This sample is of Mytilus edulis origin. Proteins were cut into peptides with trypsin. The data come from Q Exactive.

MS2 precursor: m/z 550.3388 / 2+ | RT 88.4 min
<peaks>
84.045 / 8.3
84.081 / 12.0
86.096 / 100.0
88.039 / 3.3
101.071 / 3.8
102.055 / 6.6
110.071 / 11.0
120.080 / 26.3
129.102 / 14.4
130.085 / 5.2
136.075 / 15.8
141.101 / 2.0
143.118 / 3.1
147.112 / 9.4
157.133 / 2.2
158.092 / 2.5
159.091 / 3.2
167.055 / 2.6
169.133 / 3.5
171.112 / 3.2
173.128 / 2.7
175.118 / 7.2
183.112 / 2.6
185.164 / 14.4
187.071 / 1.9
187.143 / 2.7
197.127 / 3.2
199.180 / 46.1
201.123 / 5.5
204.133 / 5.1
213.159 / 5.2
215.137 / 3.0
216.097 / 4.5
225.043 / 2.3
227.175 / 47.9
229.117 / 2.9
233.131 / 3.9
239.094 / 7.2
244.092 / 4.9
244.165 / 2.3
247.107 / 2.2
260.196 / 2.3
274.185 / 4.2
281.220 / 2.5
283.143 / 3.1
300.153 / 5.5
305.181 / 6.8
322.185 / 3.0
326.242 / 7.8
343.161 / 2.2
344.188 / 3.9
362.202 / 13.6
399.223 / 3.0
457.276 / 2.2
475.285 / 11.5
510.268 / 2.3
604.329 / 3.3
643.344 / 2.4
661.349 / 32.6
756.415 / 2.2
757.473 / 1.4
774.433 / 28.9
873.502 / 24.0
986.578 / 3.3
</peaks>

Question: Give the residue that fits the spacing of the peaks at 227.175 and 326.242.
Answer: The gap equals 99.067 and corresponds to valine (V), which has a residue mass of 99.068.

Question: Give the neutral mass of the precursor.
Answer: 1098.663 Da, where the mass equals 2 times (m/z − 1.00728).

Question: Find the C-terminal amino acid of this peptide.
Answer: Lysine [K].

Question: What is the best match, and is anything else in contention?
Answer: ILVIGELGTGK
Assignment confidence: 0.99

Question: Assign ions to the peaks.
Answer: Imm-E-H2O at 84.045, Imm-K-NH3 at 84.081, Imm-L/I at 86.096, Imm-E at 102.055, y1-H2O at 129.102, y1-NH3 at 130.085, IG-CO internal at 143.118, y1 at 147.112, IG internal at 171.112, LV-CO internal at 185.164, GE internal at 187.071, a2 at 199.180, y2 at 204.133, LV internal at 213.159, GTG internal at 216.097, b2 at 227.175, IGE internal at 300.153, y3 at 305.181, b3 at 326.242, y4-H2O at 344.188, y4 at 362.202, VIGE internal at 399.223, y5-H2O at 457.276, y5 at 475.285, y6 at 604.329, y7-H2O at 643.344, y7 at 661.349, y8-H2O at 756.415, y8 at 774.433, y9 at 873.502, y10 at 986.578

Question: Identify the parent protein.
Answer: Ras-related protein Rab (MEDL_65765, A0A8S3VDL1), residues 14 to 24.